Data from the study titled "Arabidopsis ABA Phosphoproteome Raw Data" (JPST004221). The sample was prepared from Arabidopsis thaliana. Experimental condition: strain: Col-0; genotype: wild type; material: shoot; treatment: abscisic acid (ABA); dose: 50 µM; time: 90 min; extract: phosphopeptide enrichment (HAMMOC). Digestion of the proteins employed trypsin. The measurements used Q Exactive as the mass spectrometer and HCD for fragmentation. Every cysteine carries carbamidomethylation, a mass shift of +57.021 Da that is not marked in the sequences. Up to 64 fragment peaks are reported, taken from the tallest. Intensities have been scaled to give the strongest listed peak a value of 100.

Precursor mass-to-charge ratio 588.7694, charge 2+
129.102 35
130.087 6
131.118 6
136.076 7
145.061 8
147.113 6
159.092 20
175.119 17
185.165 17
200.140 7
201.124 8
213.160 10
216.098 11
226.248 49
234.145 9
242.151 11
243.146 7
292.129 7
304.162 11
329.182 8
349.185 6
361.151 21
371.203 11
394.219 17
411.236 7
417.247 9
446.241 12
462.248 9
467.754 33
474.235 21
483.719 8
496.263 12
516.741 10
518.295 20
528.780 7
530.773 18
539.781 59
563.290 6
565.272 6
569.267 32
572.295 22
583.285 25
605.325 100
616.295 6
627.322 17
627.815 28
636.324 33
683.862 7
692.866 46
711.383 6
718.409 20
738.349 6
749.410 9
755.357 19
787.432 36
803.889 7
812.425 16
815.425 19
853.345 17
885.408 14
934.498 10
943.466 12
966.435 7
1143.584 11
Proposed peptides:
1. SGFS(ph)LSTIER (0.99)
PTMs: phosphorylation on S4 | Monoisotopic mass: 1175.5224 Da | Matched intensity: 40% | Cleavages seen: 8 of 9 | Measured neutral mass: 1175.524 Da | Stretches of unproven order: S1-G2
Identified fragments:
129.102 35 ?
130.087 6 ?
131.118 6 ?
136.076 7 ?
145.061 8 b2
147.113 6 ?
159.092 20 ?
175.119 17 y1
185.165 17 ?
200.140 7 ?
201.124 8 ?
213.160 10 ?
216.098 11 ?
226.248 49 ?
234.145 9 ?
242.151 11 ?
243.146 7 ?
292.129 7 b3
304.162 11 y2
329.182 8 ?
349.185 6 ?
361.151 21 b4-H3PO4
371.203 11 ?
394.219 17 y7-H3PO4^2+
411.236 7 ?
417.247 9 y3
446.241 12 ?
462.248 9 ?
467.754 33 y8-H3PO4^2+
474.235 21 b5-H3PO4
483.719 8 ?
496.263 12 y9-H3PO4^2+
516.741 10 y8^2+
518.295 20 y4
528.780 7 ?
530.773 18 ?
539.781 59 parent-H3PO4^2+
563.290 6 ?
565.272 6 ?
569.267 32 ?
572.295 22 ?
583.285 25 ?
605.325 100 y5
616.295 6 ?
627.322 17 ?
627.815 28 ?
636.324 33 ?
683.862 7 ?
692.866 46 ?
711.383 6 ?
718.409 20 y6
738.349 6 ?
749.410 9 ?
755.357 19 ?
787.432 36 y7-H3PO4
803.889 7 ?
812.425 16 ?
815.425 19 ?
853.345 17 ?
885.408 14 y7
934.498 10 y8-H3PO4
943.466 12 ?
966.435 7 ?
1143.584 11 ?